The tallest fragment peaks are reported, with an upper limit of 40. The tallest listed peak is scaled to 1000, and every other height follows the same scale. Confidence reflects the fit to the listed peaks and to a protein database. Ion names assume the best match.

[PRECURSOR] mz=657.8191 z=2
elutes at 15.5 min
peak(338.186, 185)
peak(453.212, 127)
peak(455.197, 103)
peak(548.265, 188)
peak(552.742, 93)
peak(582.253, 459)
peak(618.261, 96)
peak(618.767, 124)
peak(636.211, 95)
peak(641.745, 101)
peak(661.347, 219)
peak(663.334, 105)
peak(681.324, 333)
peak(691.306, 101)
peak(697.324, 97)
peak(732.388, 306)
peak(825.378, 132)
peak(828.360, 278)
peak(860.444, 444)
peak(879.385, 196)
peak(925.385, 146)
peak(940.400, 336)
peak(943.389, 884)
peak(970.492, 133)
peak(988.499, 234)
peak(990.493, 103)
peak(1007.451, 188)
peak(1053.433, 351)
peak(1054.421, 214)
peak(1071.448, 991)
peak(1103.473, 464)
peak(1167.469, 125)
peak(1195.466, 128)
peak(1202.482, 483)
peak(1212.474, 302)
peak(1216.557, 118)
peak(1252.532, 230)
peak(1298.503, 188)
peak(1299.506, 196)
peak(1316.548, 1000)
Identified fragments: y4+ = 548.265, y5+ +L = 661.347, y6+ +A = 732.388, y7+ +Q = 860.444, y8+ +Q = 988.499, b3+ +YYQ = 455.197
Leading candidate: YYQQALNC(+57.02)VR 0.90
Molecular formula: C57H87N17O17S
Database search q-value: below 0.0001
Protein: Crooked neck protein 1 (AM587_10009570, W2M6S9)
Protein positions: 85-94
Taxon: Phytophthora nicotianae
Precursor neutral mass: 1313.624 Da
Probably co-isolated: NMQDM(+15.99)VEDYR (2+, m/z 658.77): y2+ = 338.186, y3+ = 453.212, y4+ = 582.253, b5+ = 636.211, y5+ = 681.324, y6+ = 828.360, y7+ = 943.389, y8+ = 1071.448, y9+ = 1202.482

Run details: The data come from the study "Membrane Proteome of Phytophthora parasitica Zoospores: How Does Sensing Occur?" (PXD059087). The analysed material came from Phytophthora nicotianae. Sample details: material: zoospore flagella membrane fraction; time: zoospore stage; medium: V8 liquid medium, then 2% water agar for 7 days, zoospores released in water; extract: membrane-enriched (Mem-PER), SDS-PAGE gel band in-gel tryptic digest. Cleavage enzyme: trypsin. Note that the instrument was timsTOF Pro.